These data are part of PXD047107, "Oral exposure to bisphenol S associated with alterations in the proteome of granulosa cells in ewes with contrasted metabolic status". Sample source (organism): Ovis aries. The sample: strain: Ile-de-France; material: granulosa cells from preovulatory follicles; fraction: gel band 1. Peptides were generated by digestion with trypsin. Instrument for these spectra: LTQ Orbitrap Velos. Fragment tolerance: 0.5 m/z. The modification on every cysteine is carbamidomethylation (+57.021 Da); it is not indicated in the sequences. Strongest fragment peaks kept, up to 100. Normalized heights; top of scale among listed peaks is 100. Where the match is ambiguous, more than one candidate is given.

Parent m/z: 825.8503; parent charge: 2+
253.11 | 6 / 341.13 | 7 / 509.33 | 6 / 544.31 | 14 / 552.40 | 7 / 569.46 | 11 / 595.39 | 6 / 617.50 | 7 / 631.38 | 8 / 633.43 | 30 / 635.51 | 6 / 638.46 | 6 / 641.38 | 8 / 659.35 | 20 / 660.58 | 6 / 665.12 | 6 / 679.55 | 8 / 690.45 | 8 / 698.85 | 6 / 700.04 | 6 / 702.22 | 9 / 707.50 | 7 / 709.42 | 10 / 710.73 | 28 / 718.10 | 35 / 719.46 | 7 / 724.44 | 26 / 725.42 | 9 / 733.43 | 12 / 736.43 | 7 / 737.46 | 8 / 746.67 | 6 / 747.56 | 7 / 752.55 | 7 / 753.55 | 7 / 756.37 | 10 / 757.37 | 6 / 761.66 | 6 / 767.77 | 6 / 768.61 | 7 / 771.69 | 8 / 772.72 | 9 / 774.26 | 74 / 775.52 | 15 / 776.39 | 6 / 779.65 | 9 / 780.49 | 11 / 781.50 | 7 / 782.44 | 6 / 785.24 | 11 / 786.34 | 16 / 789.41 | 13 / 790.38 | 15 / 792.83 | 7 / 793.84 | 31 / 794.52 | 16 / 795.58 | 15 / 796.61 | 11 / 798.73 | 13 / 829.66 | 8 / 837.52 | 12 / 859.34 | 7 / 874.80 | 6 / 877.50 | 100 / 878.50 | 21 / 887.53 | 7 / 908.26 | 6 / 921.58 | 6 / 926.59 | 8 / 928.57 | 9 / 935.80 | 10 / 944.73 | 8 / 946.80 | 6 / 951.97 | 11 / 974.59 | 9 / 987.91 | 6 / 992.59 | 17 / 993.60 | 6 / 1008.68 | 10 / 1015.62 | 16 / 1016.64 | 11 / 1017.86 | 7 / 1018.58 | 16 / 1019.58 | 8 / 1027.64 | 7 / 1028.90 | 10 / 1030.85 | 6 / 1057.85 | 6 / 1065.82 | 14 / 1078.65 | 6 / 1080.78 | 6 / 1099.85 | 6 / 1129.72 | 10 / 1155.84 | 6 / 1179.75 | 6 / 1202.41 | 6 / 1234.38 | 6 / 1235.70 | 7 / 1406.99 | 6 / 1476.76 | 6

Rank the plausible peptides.
DDGSFHDPFPVM(+15.99)DR
Assignment confidence: 99%

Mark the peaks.
631.38: a6
633.43: y5
641.38: b6-H2O
659.35: b6
756.37: b7-H2O
757.37: b7-H2O isotope
774.26: b7
780.49: y6
877.50: y7
878.50: y7 isotope
974.59: y8-H2O
992.59: y8
993.60: y8 isotope
1018.58: b9
1019.58: b9 isotope
1129.72: y9
1476.76: b13

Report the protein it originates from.
C4a anaphylatoxin (JEQ12_010475, A0A836CVH6), residues 1112 to 1125; it is shared, with other genes numbering 2.

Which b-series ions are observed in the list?
b6, b7, b9 and b13.

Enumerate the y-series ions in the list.
y5, y6, y7, y8 and y9.

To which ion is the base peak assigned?
m/z: 877.50 | Ion: y7 | Description: the last 7 residues (PFPVMDR), charge 1+